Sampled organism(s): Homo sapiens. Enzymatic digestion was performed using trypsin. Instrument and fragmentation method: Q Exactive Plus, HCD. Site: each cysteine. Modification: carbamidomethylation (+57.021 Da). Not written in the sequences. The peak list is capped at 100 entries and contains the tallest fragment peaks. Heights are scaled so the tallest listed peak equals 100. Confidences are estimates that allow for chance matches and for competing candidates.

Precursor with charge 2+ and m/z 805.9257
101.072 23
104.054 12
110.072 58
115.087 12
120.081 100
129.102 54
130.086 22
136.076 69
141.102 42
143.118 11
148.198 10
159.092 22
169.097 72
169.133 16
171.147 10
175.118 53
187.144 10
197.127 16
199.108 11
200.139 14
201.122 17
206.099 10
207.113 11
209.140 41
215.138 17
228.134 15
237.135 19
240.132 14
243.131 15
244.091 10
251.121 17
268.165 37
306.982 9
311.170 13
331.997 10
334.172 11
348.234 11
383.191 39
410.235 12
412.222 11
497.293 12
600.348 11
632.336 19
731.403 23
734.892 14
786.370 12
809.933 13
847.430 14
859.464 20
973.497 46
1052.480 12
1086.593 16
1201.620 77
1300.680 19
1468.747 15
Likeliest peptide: AAPAVDLNQVLNETR
Est. probability: 99%
Mods: none
Molecular formula: C68H115N21O24
Mass error: -3.4 ppm
Matched intensity: 35%
Bond coverage: 10 of 14
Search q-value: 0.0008
Organism: Homo sapiens
Cleavage: one end was not made by the enzyme
Fragment matches:
101.07 → imm Q
115.09 → a2+
175.12 → y1+
240.13 → b3+
268.17 → int. PAV
311.17 → b4+
383.19 → int. PAVD
410.24 → b5+
632.34 → y5+
731.40 → y6+
734.89 → y13++
859.46 → y7+
973.50 → y8+
1086.59 → y9+
1201.62 → y10+
1300.68 → y11+
1468.75 → y13+